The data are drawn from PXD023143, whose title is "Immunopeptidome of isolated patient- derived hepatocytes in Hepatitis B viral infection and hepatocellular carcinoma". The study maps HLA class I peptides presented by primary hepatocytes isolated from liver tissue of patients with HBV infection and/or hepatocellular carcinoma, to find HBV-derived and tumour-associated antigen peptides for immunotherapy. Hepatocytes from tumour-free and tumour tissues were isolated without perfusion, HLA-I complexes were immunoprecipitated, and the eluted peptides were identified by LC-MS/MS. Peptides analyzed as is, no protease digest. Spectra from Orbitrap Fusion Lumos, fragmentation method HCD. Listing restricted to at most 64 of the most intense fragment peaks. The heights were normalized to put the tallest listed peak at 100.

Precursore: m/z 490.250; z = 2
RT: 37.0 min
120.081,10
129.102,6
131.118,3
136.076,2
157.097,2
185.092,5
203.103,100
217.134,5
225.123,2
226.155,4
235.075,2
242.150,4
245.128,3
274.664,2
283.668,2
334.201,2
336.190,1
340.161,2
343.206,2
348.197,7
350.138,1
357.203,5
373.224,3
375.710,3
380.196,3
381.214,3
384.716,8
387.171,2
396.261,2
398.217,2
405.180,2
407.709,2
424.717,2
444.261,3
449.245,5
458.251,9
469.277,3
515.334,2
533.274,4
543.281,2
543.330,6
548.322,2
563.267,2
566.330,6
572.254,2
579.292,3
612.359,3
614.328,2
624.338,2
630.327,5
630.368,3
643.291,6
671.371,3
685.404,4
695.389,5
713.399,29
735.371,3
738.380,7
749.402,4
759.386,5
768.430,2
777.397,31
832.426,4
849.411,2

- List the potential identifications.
  FPKAVSM[Oxidation]PS
Probability: 99%

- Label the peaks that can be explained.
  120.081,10 imm F
129.102,6 ?
131.118,3 ?
136.076,2 ?
157.097,2 ?
185.092,5 y2-H2O
203.103,100 y2
217.134,5 a2
225.123,2 ?
226.155,4 int. PK
235.075,2 int. SM[Oxidation]
242.150,4 ?
245.128,3 b2
274.664,2 ?
283.668,2 ?
334.201,2 ?
336.190,1 ?
340.161,2 ?
343.206,2 ?
348.197,7 ?
350.138,1 y3
357.203,5 ?
373.224,3 b3
375.710,3 ?
380.196,3 b7-H2O^2
381.214,3 ?
384.716,8 ?
387.171,2 ?
396.261,2 int. PKAV
398.217,2 ?
405.180,2 int. AVSM[Oxidation]
407.709,2 y8-H2O^2
424.717,2 ?
444.261,3 b4
449.245,5 ?
458.251,9 p-CH4SO^2
469.277,3 ?
515.334,2 a5
533.274,4 ?
543.281,2 y6-CH4SO
543.330,6 b5
548.322,2 ?
563.267,2 ?
566.330,6 ?
572.254,2 ?
579.292,3 ?
612.359,3 ?
614.328,2 ?
624.338,2 ?
630.327,5 int. PKAVSM[Oxidation]
630.368,3 b6
643.291,6 ?
671.371,3 y7-CH4SO
685.404,4 ?
695.389,5 ?
713.399,29 b7-CH4SO
735.371,3 y7
738.380,7 ?
749.402,4 a7
759.386,5 b7-H2O
768.430,2 y8-CH4SO
777.397,31 b7
832.426,4 y8
849.411,2 ?

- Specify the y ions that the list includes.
  y2, y3, y7 and y8.